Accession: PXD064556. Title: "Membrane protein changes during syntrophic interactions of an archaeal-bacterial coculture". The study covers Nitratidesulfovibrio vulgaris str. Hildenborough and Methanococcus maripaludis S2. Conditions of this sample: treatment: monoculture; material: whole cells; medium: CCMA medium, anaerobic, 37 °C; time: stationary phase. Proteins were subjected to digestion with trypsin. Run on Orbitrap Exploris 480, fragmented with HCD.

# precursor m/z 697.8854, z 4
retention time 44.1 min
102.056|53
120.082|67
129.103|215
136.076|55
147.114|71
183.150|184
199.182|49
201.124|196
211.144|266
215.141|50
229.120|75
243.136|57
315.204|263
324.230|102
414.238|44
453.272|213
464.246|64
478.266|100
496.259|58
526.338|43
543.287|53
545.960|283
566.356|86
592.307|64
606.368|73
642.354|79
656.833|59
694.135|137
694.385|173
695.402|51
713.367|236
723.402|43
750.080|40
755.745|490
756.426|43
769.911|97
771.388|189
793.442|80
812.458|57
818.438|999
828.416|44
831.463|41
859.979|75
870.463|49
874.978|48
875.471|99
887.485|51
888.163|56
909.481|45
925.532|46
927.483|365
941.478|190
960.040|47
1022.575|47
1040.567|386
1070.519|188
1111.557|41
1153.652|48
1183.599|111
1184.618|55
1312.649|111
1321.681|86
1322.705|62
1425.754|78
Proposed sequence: DLGKVEEVGLIPLIEIEGYDKYPAK
Confidence: secure
Modified residues: none | Precursor error: +6.4 ppm | Explained intensity: 75% | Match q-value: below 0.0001 | Source protein: Leucine--tRNA ligase (leuS, Q6LZD2) | Observed mass: 2787.512 Da | Stretches of unproven order: D1-L2, G3-K4, V5-E6, G18-D20, P23-A24
What each peak is:
y1 +K	147.114
y3 +PA	315.204
y4 +Y	478.266
y5 +K	606.368
y8 +GYD	941.478
y9 +E	1070.519
y10 +I	1183.599
y10^2	592.307
y11 +E	1312.649
y11^2	656.833
y12 +I	1425.754
y12^2	713.367
y13^2 +L	769.911
y14^2 +P	818.438
y14^3	545.960
y15^2 +I	874.978
y17^2 +GL	960.040
b2 +DL	229.120
b4 +GK	414.238
b6 +VE	642.354
b7 +E	771.388
b8 +V	870.463
b9 +G	927.483
b9^2	464.246
b10 +L	1040.567
b11 +I	1153.652
y1-H2O	129.103
b9-H2O	909.481
b10-H2O	1022.575
a2	201.124
internal-IP-CO	183.150
internal-IP	211.144
internal-IE-CO	215.141
internal-IE	243.136
internal-LIP	324.230
internal-PLIE	453.272
internal-PLIEI	566.356
internal-PLIEIE	695.402
imm. E	102.056
imm. Y	136.076